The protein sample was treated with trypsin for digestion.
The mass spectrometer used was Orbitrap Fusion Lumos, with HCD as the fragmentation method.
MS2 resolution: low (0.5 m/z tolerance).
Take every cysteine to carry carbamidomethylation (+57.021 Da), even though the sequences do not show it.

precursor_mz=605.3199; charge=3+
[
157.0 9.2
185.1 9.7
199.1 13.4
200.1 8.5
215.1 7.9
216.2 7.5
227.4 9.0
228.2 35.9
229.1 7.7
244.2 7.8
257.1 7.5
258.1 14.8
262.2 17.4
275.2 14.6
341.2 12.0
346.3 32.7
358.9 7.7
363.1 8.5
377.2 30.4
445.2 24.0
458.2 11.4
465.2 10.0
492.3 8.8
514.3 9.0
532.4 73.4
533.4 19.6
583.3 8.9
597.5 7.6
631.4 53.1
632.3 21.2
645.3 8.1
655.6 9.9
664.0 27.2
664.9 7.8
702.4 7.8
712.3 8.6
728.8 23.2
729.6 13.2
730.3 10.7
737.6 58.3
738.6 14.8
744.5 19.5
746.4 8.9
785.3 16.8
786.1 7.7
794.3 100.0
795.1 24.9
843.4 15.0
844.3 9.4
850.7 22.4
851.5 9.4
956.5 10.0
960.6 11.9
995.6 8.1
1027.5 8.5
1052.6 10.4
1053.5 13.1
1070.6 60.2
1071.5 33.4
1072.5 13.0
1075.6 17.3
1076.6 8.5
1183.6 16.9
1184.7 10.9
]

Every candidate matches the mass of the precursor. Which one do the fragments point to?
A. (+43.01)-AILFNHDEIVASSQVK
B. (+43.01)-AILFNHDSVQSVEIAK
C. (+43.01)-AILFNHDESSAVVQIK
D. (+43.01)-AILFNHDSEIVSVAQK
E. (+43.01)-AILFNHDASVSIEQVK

(+43.01)-AILFNHDSEIVSVAQK (D). Matched b and y ions per candidate: 10 for A, 8 for B, 12 for C, 16 for D and 10 for E.

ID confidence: 0.85
Interpreted peaks:
m/z 228.2: b2
m/z 257.1: y2-H2O
m/z 258.1: y2-NH3
m/z 275.2: y2
m/z 341.2: b3
m/z 346.3: y3
m/z 445.2: y4
m/z 492.3: y13³⁺
m/z 514.3: y5-H2O
m/z 532.4: y5
m/z 533.4: y5 M+1
m/z 631.4: y6
m/z 632.3: y6 M+1
m/z 664.0: y12²⁺
m/z 737.6: y13²⁺
m/z 744.5: y7
m/z 794.3: y14²⁺
m/z 850.7: y15²⁺
m/z 960.6: y9
m/z 1052.6: b9-H2O
m/z 1053.5: b9-NH3
m/z 1070.6: b9
m/z 1071.5: b9 M+1
m/z 1075.6: y10
m/z 1076.6: y10 M+1
m/z 1183.6: b10
m/z 1184.7: b10 M+1